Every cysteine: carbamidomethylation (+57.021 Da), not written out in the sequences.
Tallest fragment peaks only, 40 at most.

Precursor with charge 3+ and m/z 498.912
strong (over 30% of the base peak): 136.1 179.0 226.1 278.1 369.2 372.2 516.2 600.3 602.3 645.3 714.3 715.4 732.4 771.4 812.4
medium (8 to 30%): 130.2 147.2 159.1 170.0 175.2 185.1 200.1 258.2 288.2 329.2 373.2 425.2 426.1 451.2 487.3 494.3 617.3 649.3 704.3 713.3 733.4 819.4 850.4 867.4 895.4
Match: RPDFESYIDPQK (confidence 0.99)
Formula: C67H99N17O22; Calculated mass: 1493.7151 Da; Explained intensity: 51%; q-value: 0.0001; Taxon: Trichodesmium erythraeum
Assigned peaks: 136.1 [immonium Y]; 147.2 [y1]; 185.1 [b3^2]; 226.1 [a2]; 258.2 [y2-NH3]; 369.2 [b3]; 372.2 [y3]; 373.2 [y3 M+1]; 487.3 [y4]; 516.2 [b4]; 600.3 [y5]; 617.3 [a5]; 645.3 [b5]; 714.3 [b6-H2O]; 732.4 [b6]; 733.4 [b6 M+1]; 850.4 [y7]; 895.4 [b7]

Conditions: Material from Trichodesmium erythraeum IMS101 was analysed. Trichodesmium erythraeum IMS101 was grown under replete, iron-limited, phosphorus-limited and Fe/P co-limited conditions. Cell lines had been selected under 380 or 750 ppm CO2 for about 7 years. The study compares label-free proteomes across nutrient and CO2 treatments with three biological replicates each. Sample details: strain: IMS101. Protein digestion was performed with trypsin. Mass spectrometer: Orbitrap Fusion. MS2 resolution: low (0.5 m/z tolerance).